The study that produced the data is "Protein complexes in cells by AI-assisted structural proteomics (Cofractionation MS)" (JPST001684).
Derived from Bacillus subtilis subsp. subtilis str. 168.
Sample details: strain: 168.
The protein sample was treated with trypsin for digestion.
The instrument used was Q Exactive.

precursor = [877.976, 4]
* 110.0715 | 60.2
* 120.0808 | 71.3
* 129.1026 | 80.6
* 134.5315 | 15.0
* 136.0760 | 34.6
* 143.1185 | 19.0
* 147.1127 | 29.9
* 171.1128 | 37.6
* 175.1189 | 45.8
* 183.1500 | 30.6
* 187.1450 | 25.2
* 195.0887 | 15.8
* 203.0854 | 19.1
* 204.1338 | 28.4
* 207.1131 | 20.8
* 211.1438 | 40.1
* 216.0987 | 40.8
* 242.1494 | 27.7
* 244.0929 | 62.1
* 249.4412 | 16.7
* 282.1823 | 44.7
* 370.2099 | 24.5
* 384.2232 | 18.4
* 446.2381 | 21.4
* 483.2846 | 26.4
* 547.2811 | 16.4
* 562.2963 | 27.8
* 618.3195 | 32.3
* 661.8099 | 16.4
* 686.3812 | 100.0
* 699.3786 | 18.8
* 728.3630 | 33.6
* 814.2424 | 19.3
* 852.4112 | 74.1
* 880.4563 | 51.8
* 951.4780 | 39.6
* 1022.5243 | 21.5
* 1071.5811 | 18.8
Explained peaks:
immonium H: 110.0715
immonium F: 120.0808
y1-18: 129.1026
y1: 147.1127
y2: 204.1338
a2: 216.0987
internal-GLA: 242.1494
b2: 244.0929
b10-18(2+): 562.2963
y7: 686.3812
y9: 880.4563
b19(2+): 1071.5811
Candidate: NELDKVTEVLQTPDHVLPLFGLAVGHPANLSGK, 60%
Neutral mass: 3507.875 Da